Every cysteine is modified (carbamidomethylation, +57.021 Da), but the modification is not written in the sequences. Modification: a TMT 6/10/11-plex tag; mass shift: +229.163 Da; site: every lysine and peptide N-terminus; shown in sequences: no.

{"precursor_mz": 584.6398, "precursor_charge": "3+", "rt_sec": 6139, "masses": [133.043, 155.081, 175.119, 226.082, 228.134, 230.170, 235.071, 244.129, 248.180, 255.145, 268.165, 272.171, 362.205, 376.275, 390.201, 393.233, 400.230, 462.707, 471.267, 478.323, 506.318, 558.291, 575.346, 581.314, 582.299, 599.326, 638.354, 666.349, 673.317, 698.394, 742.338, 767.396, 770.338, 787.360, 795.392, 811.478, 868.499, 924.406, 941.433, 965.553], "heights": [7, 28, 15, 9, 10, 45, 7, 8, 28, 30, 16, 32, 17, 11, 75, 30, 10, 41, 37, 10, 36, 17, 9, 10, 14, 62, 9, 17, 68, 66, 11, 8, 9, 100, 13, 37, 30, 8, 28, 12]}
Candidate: CPADNPGLVQAQPR [99%]
PTMs: only the fixed ones
Elemental formula: C71[13C]4H123N22[15N]O23S
Matched intensity: 75%
Backbone bonds with an ion: 12 of 13
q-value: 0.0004
From protein: Tensin-3 (TNS3, Q68CZ2)
Protein positions: 615-628
Explained peaks: 133.04 (imm C(cam)) | 155.08 (internal-PG) | 175.12 (y1+) | 228.13 (internal-VQ) | 230.17 (whole tag) | 255.15 (y2-NH3+) | 268.17 (internal-PGL) | 272.17 (y2+) | 362.21 (a1+) | 390.20 (b1+) | 400.23 (y3+) | 471.27 (y4+) | 558.29 (b3+) | 582.30 (y5-NH3+) | 599.33 (y5+) | 673.32 (b4+) | 698.39 (y6+) | 770.34 (b5-NH3+) | 787.36 (b5+) | 811.48 (y7+) | 868.50 (y8+) | 924.41 (b7-NH3+) | 941.43 (b7+) | 965.55 (y9+)

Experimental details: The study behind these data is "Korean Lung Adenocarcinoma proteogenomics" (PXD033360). The analysed material came from Homo sapiens. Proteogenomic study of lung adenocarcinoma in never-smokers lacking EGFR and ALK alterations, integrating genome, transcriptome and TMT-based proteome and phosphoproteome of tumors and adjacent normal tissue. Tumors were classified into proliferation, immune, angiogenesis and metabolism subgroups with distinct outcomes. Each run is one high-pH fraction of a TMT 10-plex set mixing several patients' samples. Conditions of this sample: material: lung tissue; clinical group: never-smoker lung adenocarcinoma without EGFR or ALK alteration; extract: tryptic peptides, high-pH reversed-phase fraction, global proteome; fraction: 2. The sample was digested using trypsin. Instrument: Q Exactive (fragmentation by HCD).